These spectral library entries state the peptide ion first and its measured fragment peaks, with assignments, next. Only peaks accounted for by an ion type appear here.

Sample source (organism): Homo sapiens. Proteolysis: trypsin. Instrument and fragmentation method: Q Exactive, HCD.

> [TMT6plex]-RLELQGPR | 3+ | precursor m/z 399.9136
136.590 = 48 y2++
155.081 = 63 int GP
158.092 = 184 y1-NH3+
175.119 = 504 y1+
193.639 = 215 b1++
230.170 = 93 intact tag
243.134 = 58 int LE
255.145 = 460 y2-NH3+
272.171 = 229 y2+
312.167 = 326 y3-NH3+
314.702 = 683 b3++
329.193 = 823 y3+
371.245 = 174 b4++
386.271 = 83 b1+
394.241 = 52 p-NH3+++
435.274 = 578 b5++
439.240 = 68 y4-H2O+
440.225 = 633 y4-NH3+
455.271 = 348 b6-NH3++
457.251 = 831 y4+
463.784 = 681 b6++
482.329 = 686 b2-NH3+
499.354 = 45 b2+
570.335 = 469 y5+
611.371 = 1000 b3-NH3+
628.400 = 59 b3+
699.376 = 257 y6+
724.455 = 255 b4-NH3+
812.460 = 186 y7+
Conf.: very high

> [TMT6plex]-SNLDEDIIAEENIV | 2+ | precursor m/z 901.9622
230.170 = 342 intact tag
314.170 = 38 int IAE
317.202 = 42 b1+
330.130 = 44 int AEE
355.125 = 91 int EEN-H2O
360.103 = 34 int DED
373.136 = 43 int EEN
431.245 = 89 b2+
516.334 = 39 a3+
544.329 = 146 b3+
659.356 = 335 b4+
760.404 = 32 a5+
788.401 = 126 b5+
885.413 = 44 b6-H2O+
988.515 = 86 a7+
998.500 = 35 b7-H2O+
1016.509 = 1000 b7+
1101.598 = 37 a8+
1129.593 = 351 b8+
1200.634 = 110 b9+
1329.676 = 45 b10+
Conf.: very high

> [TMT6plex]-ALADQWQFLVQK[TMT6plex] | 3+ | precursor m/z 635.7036
120.081 = 157 F immonium
159.091 = 776 W immonium
230.170 = 257 intact tag
233.165 = 65 int FL-CO
244.157 = 18 y2-NH3++
248.139 = 29 int QF-CO
261.160 = 37 int FL
273.212 = 26 a1+
276.134 = 22 int QF
301.207 = 124 b1+
315.144 = 71 int QW
376.275 = 403 y1+
386.296 = 25 a2+
389.218 = 11 int QFL
414.291 = 185 b2+
485.328 = 173 b3+
487.307 = 169 y2-NH3+
504.334 = 546 y2+
600.355 = 637 b4+
603.402 = 437 y3+
700.418 = 130 a5+
716.486 = 179 y4+
728.413 = 1000 b5+
863.554 = 155 y5+
886.497 = 83 a6+
914.492 = 174 b6+
974.577 = 14 y6-NH3+
991.612 = 21 y6+
1014.551 = 28 a7+
1042.550 = 145 b7+
1189.619 = 31 b8+
Conf.: very high

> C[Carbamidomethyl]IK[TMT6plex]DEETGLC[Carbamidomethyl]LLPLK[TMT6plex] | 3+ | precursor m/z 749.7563
133.043 = 106 a1+
230.170 = 498 intact tag
245.076 = 29 int DE
246.127 = 162 a2+
274.122 = 86 b2+
293.710 = 52 y3++
376.276 = 629 y1+
473.292 = 57 int K[TMT6plex]D
489.360 = 269 y2+
572.778 = 43 b8-H2O++
581.784 = 37 b8++
586.413 = 1000 y3+
602.335 = 35 int K[TMT6plex]DE
631.382 = 68 b3+
699.498 = 152 y4+
731.380 = 51 int K[TMT6plex]DEE
746.409 = 97 b4+
812.582 = 40 y5+
847.455 = 32 a5+
875.452 = 47 b5+
1004.494 = 98 b6+
1162.562 = 82 b8+
1247.655 = 31 a9+
1275.649 = 68 b9+
Conf.: very high